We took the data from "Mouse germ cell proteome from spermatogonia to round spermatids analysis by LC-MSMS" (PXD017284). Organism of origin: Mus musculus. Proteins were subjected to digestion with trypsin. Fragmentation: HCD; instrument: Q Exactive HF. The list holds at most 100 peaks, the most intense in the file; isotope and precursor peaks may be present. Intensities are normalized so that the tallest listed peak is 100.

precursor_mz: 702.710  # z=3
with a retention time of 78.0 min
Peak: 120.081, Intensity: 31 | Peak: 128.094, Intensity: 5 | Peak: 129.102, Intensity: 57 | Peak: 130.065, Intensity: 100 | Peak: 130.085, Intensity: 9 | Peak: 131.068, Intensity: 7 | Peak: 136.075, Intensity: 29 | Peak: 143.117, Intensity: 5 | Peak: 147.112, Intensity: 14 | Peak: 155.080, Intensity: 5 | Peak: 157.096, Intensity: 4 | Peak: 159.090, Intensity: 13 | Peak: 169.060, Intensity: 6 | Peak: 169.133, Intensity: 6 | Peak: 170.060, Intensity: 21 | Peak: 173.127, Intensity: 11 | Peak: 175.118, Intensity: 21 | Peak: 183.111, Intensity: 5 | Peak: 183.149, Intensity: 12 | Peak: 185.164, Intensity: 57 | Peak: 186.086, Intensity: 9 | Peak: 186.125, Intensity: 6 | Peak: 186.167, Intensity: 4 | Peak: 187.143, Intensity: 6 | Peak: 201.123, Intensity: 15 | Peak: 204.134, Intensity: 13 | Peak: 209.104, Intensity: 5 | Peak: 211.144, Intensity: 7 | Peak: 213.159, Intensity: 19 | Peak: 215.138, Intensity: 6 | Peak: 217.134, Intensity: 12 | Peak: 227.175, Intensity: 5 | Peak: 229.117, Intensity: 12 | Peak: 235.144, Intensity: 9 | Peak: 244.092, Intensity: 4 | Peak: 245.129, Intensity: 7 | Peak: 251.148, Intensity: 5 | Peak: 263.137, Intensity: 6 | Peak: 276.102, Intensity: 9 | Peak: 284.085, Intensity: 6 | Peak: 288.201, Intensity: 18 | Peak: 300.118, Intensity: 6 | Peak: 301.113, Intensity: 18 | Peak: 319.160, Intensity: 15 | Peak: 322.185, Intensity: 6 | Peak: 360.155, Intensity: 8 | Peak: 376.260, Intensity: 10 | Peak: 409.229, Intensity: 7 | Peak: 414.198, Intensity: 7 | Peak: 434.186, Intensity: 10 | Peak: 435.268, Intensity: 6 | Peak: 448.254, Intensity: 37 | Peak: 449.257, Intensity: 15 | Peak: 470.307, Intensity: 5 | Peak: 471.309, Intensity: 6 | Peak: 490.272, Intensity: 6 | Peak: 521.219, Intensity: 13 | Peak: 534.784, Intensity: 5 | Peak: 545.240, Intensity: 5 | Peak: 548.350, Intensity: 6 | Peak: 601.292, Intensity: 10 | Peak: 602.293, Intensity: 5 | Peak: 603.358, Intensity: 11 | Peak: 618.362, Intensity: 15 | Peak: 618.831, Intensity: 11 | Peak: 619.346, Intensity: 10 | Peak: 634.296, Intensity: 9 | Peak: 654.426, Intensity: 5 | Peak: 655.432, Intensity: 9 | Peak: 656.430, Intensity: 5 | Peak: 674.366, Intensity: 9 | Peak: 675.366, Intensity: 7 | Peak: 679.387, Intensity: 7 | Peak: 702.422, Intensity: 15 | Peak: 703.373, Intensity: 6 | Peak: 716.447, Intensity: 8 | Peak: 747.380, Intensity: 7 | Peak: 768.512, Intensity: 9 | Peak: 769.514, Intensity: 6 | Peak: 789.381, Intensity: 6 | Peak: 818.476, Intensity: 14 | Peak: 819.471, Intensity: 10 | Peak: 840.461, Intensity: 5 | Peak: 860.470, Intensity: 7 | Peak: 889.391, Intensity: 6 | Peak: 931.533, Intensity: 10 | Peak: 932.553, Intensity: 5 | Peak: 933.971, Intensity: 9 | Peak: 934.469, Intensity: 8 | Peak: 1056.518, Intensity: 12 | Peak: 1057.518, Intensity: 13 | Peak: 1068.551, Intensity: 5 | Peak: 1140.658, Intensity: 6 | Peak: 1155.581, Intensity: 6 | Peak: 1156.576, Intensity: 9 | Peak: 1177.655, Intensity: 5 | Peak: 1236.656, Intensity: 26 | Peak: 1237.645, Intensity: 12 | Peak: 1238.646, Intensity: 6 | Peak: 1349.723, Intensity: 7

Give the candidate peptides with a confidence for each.
IVGQDLMLPAHALLLSN(+0.98)GDK
How sure: 98%

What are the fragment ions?
147.11 y1
319.16 y3
434.19 y4
521.22 y5
634.30 y6
747.38 y7
860.47 y8
1068.55 y10
534.78 y10^2
1236.66 y12
618.83 y12^2
1349.72 y13
213.16 b2
129.10 y1-H2O
130.09 y1-NH3
185.16 a2
186.17 a2+i

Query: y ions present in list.
y1, y3, y4, y5, y6, y7, y8, y10, y12 and y13.

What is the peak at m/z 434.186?
m/z 434.186 represents y4, namely the last 4 residues (NGDK), charge 1+.

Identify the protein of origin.
Chromosome transmission fidelity protein 18 homolog (Chtf18, Q8BIW9), residues 597 to 616.

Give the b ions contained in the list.
b2.